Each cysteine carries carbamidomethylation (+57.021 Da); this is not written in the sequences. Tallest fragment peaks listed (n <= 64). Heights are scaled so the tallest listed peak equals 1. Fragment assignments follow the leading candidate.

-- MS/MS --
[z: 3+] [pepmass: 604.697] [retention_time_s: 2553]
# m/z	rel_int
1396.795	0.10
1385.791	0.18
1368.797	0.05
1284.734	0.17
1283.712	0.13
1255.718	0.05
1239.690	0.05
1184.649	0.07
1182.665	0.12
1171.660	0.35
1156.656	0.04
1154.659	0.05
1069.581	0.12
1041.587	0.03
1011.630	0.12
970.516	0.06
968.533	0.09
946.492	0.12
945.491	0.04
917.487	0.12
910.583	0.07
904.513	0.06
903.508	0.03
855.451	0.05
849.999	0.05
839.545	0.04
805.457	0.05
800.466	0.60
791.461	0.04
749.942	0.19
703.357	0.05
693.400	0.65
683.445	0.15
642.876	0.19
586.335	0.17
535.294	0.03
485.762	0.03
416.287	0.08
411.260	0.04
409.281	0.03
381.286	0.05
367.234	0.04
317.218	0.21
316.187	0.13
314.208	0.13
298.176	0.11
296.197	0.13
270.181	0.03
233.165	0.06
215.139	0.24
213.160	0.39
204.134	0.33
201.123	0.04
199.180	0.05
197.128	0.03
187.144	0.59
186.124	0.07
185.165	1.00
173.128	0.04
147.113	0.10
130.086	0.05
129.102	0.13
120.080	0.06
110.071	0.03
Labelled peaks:
m/z 147.113: y1 +K
m/z 204.134: y2 +G
m/z 317.218: y3 +I
m/z 416.287: y4 +V
m/z 683.445: y7 +PGI
m/z 839.545: y8 +R
m/z 910.583: y9 +A
m/z 1011.630: y10 +T
m/z 1171.660: y11 +C
m/z 586.335: y11++
m/z 1284.734: y12 +I
m/z 642.876: y12++
m/z 1385.791: y13 +T
m/z 693.400: y13++
m/z 749.942: y14++ +I
m/z 800.466: y15++ +T
m/z 849.999: y16++ +V
m/z 213.160: b2 +LV
m/z 314.208: b3 +T
m/z 1283.712: b12
m/z 1396.795: b13 +I
m/z 129.102: y1-H2O
m/z 130.086: y1-NH3
m/z 186.124: y2-H2O
m/z 791.461: y15-H2O++
m/z 296.197: b3-H2O
m/z 409.281: b4-H2O
m/z 185.165: a2
m/z 1255.718: a12
m/z 1368.797: a13
m/z 173.128: int(VT-CO)
m/z 187.144: int(TI-CO)
m/z 197.128: int(TI-H2O)
m/z 201.123: int(VT)
m/z 215.139: int(TI)
m/z 270.181: int(GIV)
m/z 298.176: int(TIT-H2O)
m/z 316.187: int(TIT)
m/z 367.234: int(PGIV)
Call: LVTITICTARPGIVIGK (99%)
Modified residues: only the fixed ones
Molecular formula: C81H146N22O22S
Theoretical neutral mass: 1811.0703 Da
Matched intensity: 83%
Precursor neutral mass: 1811.069 Da
Residues whose order the peaks leave open: P11-G12

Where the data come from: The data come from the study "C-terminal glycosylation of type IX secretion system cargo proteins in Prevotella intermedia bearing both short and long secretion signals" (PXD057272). Derived from Prevotella intermedia ATCC 25611 = DSM 20706. The sample: strain: ATCC 25611; medium: brain-heart infusion and tryptic soy broth with hemin, vitamin K and cysteine; time: 24 h growth. The protease used was trypsin. Source instrument: Orbitrap Fusion Lumos.